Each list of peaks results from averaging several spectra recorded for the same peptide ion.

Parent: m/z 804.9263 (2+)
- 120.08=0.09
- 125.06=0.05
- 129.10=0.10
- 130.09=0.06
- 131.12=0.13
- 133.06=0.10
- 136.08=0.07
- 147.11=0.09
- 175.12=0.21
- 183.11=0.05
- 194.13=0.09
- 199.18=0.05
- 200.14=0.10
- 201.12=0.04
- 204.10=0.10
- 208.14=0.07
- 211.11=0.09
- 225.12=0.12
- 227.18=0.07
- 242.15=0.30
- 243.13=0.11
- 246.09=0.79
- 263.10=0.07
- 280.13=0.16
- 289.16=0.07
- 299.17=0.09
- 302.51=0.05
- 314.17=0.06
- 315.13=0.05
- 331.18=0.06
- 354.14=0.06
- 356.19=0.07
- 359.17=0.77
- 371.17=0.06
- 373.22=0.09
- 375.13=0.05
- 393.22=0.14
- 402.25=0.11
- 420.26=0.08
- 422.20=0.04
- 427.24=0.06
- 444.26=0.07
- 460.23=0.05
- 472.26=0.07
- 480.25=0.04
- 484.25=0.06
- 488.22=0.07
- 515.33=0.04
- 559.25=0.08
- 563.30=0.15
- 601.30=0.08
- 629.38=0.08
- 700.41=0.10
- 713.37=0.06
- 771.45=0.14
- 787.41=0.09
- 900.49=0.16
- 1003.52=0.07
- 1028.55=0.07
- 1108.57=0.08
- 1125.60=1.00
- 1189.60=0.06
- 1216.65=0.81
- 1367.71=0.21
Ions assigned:
175.12  y1+
289.16  y2+
402.25  y3+
515.33  y4+
629.38  y5+
700.41  y6+
771.45  y7+
900.49  y8+
1028.55  y9+
1125.60  y10+
563.30  y10++
1367.71  y13+
242.15  b2+
299.17  b3+
356.19  b4+
484.25  b5+
1108.57  y10-NH3+
225.12  b2-NH3+
1189.60  b12-H2O+
371.17  internal QGGQ
Sequence: LQGGQPQEAANILNR
Conf.: high, 99%
Other contenders: none in contention
Monoisotopic mass: 1607.8380 Da
Organism: Escherichia coli

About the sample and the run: Origin (species): Escherichia coli. Fragmentation: HCD.